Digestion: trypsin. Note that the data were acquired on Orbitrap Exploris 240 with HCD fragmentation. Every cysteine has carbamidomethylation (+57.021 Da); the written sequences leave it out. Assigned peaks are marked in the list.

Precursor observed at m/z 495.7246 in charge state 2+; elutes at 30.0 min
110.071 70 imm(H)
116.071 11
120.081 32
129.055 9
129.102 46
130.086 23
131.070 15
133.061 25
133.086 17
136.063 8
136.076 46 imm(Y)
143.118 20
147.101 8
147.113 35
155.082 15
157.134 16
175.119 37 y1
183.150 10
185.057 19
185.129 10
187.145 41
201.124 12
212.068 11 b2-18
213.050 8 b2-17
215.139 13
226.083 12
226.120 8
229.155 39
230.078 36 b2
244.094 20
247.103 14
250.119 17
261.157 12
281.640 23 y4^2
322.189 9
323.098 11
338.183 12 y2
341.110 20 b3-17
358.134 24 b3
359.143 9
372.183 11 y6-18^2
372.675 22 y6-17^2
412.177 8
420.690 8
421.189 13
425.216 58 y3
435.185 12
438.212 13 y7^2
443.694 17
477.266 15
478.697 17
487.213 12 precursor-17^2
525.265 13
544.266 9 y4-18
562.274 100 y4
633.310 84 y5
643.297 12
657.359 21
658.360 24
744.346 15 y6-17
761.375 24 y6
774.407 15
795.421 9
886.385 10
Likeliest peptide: DNQAHSYR
Conf.: 99%
Theoretical neutral mass: 989.4315 Da
Error: +3.2 ppm
Bond coverage: 7 of 7
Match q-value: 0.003
Neutral mass: 989.435 Da